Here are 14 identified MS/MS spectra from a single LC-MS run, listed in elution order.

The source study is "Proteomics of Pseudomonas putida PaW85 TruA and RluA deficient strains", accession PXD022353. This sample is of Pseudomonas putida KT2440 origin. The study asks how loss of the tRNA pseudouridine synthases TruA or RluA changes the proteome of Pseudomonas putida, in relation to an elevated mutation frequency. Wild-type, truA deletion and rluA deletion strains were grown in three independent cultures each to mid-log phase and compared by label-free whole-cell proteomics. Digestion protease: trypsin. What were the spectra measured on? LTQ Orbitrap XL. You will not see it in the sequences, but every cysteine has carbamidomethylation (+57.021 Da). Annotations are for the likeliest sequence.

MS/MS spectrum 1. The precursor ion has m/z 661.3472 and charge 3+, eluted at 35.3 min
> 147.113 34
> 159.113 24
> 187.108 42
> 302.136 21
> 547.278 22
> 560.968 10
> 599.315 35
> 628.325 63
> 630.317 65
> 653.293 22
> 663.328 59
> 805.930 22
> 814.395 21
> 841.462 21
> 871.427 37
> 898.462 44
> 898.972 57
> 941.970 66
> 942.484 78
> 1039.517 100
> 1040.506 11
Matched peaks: 147.113: y1; 814.395: y8; 871.427: y9; 1039.517: y11; 898.462: y18++; 599.315: y18+++; 941.970: y19++; 628.325: y19+++; 187.108: b2; 302.136: b3; 159.113: a2; 898.972: y18++ M+1
Possible identities:
1) VSDATNVKKPAGPDQANAAK 0.90

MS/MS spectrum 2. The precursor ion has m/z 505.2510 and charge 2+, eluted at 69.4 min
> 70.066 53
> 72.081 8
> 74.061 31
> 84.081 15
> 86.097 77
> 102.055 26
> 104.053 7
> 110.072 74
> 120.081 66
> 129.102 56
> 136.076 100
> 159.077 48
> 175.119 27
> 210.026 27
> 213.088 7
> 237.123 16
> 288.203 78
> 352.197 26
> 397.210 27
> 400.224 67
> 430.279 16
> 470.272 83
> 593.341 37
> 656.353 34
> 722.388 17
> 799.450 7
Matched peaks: 175.119: y1; 430.279: y4; 593.341: y5; 722.388: y6; 159.077: b2; 74.061: a1; 86.097: immonium L/I; 102.055: immonium E; 136.076: immonium Y
Possible identities:
1) TGEEYALAR 0.99

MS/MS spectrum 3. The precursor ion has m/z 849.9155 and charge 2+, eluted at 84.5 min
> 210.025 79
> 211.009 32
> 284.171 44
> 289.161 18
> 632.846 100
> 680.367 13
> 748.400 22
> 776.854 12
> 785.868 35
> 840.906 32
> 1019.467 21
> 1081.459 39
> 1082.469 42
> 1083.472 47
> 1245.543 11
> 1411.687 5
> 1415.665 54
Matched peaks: 284.171: y2; 680.367: y6; 1019.467: b8; 1245.543: b10; 1415.665: b12; 776.854: b13++; 840.906: prec-H2O++
Possible identities:
1) YRVEPNEMPEGLHK 0.90

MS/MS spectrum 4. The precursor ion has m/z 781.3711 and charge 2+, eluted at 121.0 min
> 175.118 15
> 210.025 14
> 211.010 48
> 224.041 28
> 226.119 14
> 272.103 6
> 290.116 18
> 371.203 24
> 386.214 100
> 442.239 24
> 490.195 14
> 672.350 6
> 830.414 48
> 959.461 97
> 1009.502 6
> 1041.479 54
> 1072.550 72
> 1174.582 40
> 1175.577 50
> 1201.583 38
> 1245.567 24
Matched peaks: 371.203: y3; 442.239: y4; 672.350: y6; 830.414: y8; 959.461: y9; 1072.550: y10; 1201.583: y11; 290.116: b3; 490.195: b5; 272.103: b3-H2O
Possible identities:
1) MGTAEIESAMVAHSK 0.99

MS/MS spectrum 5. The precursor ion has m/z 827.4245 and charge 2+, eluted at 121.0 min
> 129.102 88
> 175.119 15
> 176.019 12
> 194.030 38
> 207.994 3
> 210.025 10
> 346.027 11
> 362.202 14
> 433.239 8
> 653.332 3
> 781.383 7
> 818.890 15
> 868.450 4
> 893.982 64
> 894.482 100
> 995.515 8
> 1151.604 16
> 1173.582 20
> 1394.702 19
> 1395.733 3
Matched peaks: 362.202: y3; 653.332: y5; 781.383: y6; 995.515: y8; 1151.604: y10; 1394.702: y12; 129.102: y1-H2O
Possible identities:
1) MKGWGVTIQYQSQK 0.99

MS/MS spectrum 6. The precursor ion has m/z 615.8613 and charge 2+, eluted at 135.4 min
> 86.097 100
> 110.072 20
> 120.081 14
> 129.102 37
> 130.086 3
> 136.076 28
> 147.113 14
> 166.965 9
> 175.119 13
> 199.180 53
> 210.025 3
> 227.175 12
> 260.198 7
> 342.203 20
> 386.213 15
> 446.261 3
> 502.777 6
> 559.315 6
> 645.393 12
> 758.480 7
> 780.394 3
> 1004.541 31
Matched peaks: 147.113: y1; 260.198: y2; 446.261: y4; 645.393: y6; 758.480: y7; 1004.541: y9; 502.777: y9++; 559.315: y10++; 227.175: b2; 342.203: b3; 129.102: y1-H2O; 130.086: y1-NH3; 199.180: a2; 86.097: immonium L/I
Possible identities:
1) LLDMLAKGELK 0.99

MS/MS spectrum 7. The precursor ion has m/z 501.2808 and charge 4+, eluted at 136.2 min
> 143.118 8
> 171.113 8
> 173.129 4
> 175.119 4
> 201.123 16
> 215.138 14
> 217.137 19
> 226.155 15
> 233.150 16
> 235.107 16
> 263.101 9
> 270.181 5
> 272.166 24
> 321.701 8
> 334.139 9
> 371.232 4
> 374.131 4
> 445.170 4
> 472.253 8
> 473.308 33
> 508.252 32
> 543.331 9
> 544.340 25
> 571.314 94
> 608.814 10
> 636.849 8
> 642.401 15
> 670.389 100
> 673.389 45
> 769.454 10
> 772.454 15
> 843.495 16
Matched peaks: 473.308: y4; 544.340: y5; 673.389: y6; 772.454: y7; 843.495: y8; 472.253: b4; 571.314: b5; 670.389: b6; 769.454: b7; 608.814: y11-NH3++; 143.118: AV-CO internal; 171.113: AV internal; 226.155: PK internal; 235.107: DF-CO internal; 263.101: DF internal; 334.139: DFA internal
Possible identities:
1) SDRLVVVQDFAVEAPKTK 0.99

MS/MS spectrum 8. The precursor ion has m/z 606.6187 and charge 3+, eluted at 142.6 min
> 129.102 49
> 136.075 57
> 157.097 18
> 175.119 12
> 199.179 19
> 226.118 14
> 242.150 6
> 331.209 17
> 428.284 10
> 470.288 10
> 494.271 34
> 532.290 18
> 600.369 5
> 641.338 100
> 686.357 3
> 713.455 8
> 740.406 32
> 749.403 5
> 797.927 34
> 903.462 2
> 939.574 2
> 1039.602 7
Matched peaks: 175.119: y1; 331.209: y3; 494.271: y4; 641.338: y5; 740.406: y6; 903.462: y7; 157.097: b2; 129.102: a2; 136.075: immonium Y
Possible identities:
1) GVEANDASGNYVFYGVR 0.90

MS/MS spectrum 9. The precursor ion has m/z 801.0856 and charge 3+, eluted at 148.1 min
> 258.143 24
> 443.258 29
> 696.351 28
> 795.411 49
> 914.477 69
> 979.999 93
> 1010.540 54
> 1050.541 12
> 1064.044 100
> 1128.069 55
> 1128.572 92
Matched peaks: 443.258: y4; 696.351: y12++; 1010.540: b9; 914.477: b16++; 979.999: b17++; 1064.044: b19++; 1128.069: b20++; 258.143: y2-NH3; 795.411: prec-NH3+++; 1128.572: b20++ M+1
Possible identities:
1) RPLSWVVGDQGIYRAEMPAQK 0.90

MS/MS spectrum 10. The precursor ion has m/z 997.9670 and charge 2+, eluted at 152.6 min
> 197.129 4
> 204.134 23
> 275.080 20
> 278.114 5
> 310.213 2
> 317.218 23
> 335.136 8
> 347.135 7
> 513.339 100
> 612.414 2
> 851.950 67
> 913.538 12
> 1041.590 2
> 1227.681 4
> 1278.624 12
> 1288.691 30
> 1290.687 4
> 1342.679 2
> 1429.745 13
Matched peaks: 204.134: y2; 317.218: y3; 513.339: y5; 612.414: y6; 913.538: y9; 1041.590: y10; 1227.681: y11; 1342.679: y12; 1429.745: y13; 275.080: b3; 197.129: VP internal; 310.213: PVI internal
Possible identities:
1) GGCYQSDWQAETVPVIGK 0.99

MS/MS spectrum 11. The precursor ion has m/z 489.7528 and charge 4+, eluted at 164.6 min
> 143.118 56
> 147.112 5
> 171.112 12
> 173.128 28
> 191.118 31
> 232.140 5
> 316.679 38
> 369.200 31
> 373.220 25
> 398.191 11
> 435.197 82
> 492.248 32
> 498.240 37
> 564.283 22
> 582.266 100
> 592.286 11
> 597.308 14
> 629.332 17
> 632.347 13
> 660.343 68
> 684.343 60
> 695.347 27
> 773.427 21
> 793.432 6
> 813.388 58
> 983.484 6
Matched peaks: 232.140: y2; 369.200: y3; 498.240: y4; 597.308: y5; 684.343: y6; 813.388: y7; 983.484: y9; 492.248: y9++; 592.286: y11++; 660.343: b6; 773.427: b7; 398.191: y7-H2O++; 191.118: a2; 632.347: a6; 143.118: GL-CO internal; 171.112: GL internal
Possible identities:
1) AFGREVIAEGLESVEHGR 0.99

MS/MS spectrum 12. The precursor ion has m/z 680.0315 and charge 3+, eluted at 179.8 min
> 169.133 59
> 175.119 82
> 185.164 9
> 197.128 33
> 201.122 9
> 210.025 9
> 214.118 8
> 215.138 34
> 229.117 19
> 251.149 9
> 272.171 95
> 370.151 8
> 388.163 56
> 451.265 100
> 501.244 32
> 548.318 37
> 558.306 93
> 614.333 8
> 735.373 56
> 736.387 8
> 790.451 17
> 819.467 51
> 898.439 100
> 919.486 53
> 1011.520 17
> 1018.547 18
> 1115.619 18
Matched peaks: 175.119: y1; 735.373: y6; 898.439: y7; 1011.520: y8; 388.163: b3; 501.244: b4; 614.333: b5; 370.151: b3-H2O
Possible identities:
1) SYHLIIGDKLYSSWSLR 0.90

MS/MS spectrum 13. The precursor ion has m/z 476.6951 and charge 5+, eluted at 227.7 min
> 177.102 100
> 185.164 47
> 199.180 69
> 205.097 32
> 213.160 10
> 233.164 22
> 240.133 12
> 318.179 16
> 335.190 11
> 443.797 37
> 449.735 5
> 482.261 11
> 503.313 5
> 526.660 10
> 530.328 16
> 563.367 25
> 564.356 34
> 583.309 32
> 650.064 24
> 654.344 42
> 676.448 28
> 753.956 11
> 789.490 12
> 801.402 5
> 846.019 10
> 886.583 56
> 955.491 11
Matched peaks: 563.367: y4; 676.448: y5; 886.583: y7; 443.797: y7++; 753.956: y12++; 789.490: y13++; 526.660: y13+++; 846.019: y14++; 564.356: y14+++; 650.064: y17+++; 205.097: b2; 318.179: b3; 177.102: a2
Possible identities:
1) GFLIGSIIAHQLNKPLILFRK via the M+1 peak 0.90
Likely interfering peptide: VILFGPFATFSTK (3+, m/z 476.60): 213.160: b2; 335.190: y3; 482.261: y4; 530.328: b5; 583.309: y5; 654.344: y6; 955.491: y9

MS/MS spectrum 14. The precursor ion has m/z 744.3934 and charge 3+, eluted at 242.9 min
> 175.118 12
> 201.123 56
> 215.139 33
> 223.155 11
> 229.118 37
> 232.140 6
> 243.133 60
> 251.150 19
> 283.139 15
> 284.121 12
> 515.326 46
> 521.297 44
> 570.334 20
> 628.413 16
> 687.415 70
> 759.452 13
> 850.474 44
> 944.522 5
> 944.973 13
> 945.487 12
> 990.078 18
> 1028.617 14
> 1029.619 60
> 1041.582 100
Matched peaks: 175.118: y1; 232.140: y2; 515.326: y5; 628.413: y6; 759.452: y7; 944.522: y9; 1041.582: y10; 521.297: y10++; 945.487: y18++; 229.118: b2; 201.123: a2; 283.139: PGQ internal; 284.121: EPG internal
Possible identities:
1) EVLSDISFVAEPGQMIALVGR 0.90